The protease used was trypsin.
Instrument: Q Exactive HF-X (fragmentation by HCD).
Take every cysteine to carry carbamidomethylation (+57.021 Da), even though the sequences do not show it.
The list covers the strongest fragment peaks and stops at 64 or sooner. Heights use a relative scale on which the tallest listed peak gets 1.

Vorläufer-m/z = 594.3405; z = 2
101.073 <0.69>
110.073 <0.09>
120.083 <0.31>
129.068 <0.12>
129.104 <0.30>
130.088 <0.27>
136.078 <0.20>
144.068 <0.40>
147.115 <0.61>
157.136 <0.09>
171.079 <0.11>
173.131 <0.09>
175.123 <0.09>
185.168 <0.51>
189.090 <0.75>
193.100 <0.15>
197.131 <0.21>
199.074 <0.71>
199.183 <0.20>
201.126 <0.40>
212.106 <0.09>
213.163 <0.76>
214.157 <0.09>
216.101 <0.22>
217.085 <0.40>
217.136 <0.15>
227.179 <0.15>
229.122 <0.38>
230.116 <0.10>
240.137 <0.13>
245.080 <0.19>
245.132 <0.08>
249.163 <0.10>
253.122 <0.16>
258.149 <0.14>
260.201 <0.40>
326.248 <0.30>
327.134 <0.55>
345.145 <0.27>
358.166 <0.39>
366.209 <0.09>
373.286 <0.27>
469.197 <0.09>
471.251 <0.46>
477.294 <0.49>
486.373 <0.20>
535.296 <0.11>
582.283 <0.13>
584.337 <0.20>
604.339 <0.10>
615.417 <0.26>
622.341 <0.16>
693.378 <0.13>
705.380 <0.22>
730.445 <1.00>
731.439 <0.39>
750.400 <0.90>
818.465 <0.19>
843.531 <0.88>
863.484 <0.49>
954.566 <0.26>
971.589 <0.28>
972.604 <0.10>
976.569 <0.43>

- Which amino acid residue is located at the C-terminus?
  Lysine [K].

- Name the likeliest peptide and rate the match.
  DTQIDELLIK
Confidence: near certain

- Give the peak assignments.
  y6 = 730.45 | y7 = 843.53 | a2 = 189.09 | b2-H2O = 199.07 | Imm-Q = 101.07 | y1 = 147.12 | b3-H2O = 327.13 | y8-H2O^2 = 477.29 | int IDEL = 471.25 | y2 = 260.20 | b2 = 217.09 | int IDE = 358.17 | y1-H2O = 129.10 | y8 = 971.59 | y3 = 373.29 | b3 = 345.15 | y1-NH3 = 130.09 | y8-NH3 = 954.57 | y5 = 615.42 | y4 = 486.37
Looks chimeric with: IVILGAGYGGLR (2+), giving y1 = 175.12 | b2 = 213.16 | b3 = 326.25 | y6 = 622.34 | y7 = 693.38 | y8 = 750.40 | y9 = 863.48 | y10 = 976.57